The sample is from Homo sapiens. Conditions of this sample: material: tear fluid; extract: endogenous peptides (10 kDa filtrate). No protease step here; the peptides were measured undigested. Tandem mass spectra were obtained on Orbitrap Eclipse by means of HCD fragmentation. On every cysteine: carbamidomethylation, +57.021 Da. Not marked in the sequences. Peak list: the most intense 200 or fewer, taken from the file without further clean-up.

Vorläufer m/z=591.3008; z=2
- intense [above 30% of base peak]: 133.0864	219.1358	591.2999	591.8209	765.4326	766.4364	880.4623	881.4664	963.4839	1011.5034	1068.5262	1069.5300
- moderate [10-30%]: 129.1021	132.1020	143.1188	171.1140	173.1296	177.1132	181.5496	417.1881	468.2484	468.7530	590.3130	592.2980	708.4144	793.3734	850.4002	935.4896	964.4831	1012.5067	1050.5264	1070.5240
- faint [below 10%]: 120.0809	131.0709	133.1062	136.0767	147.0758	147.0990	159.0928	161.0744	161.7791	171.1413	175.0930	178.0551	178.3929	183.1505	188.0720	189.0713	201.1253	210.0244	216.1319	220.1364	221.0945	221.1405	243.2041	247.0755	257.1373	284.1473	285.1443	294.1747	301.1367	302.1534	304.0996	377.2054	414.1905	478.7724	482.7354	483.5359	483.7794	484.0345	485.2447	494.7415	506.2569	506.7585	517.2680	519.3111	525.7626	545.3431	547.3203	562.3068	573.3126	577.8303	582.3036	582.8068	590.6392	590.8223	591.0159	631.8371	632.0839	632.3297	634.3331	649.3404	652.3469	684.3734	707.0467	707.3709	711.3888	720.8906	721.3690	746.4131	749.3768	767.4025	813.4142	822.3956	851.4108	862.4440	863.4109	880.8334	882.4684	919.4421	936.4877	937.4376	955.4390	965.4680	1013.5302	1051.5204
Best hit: LGMDGYRGISL 0.99
Modifications: none | Monoisotopic mass: 1180.5910 Da | Mass error: -3.4 ppm | Share of listed intensity explained: 57% | Species: Homo sapiens | Observed mass: 1180.587 Da | Residues whose order the peaks leave open: none
Ions assigned: 132.1020: y1, 219.1358: y2, 545.3431: y5, 708.4144: y6, 765.4326: y7, 880.4623: y8, 1011.5034: y9, 506.2569: y9++, 1068.5262: y10, 171.1140: b2, 302.1534: b3, 417.1881: b4, 793.3734: b7, 850.4002: b8, 963.4839: b9, 1050.5264: b10, 525.7626: b10++, 201.1253: y2-H2O, 862.4440: y8-H2O, 284.1473: b3-H2O, 143.1188: a2, 935.4896: a9, 582.3036: p-H2O++, 161.0744: internal GM-CO, 189.0713: internal GM, 221.0945: internal GY, 247.0755: internal MD, 304.0996: internal GMD, 136.0767: immonium Y, 220.1364: y2 isotope, 506.7585: y9++ isotope, 582.8068: p-H2O++ isotope, 766.4364: y7 isotope, 851.4108: b8 isotope, 881.4664: y8 isotope, 882.4684: y8 2nd isotope, 936.4877: a9 isotope, 964.4831: b9 isotope, 1012.5067: y9 isotope, 1051.5204: b10 isotope, 1069.5300: y10 isotope, 1070.5240: y10 2nd isotope